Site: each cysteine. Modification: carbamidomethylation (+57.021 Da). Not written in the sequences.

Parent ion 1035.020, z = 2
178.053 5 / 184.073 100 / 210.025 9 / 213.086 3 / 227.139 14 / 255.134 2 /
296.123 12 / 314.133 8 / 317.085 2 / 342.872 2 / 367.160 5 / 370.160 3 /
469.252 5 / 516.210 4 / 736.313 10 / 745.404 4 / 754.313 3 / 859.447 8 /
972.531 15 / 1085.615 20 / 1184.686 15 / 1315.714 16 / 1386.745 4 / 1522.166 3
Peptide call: [Delta:H(2)C(2)]-DLDPDTAMVLINYIFFR
Assignment confidence: 0.85
Modifications: an acetaldehyde adduct on the N-terminus; Bond coverage: 10 of 16; Species: Salmo salar; Residues the ladder does not order: D1-L2, P4-T6, Y13-I14, F15-R17
Identified fragments: int. DP 213.086 | a2 227.139 | b2 255.134 | int. PDT-18 296.123 | int. PDT 314.133 | b3 370.160 | y3 469.252 | int. PDTAM 516.210 | b7-18 736.313 | y5 745.404 | b7 754.313 | y6 859.447 | y7 972.531 | y8 1085.615 | y9 1184.686 | y10 1315.714 | y11 1386.745

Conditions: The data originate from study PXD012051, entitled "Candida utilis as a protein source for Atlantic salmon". The sample was obtained from Salmo salar. The sample: material: blood plasma. The digesting enzyme was trypsin. Instrument = Q Exactive.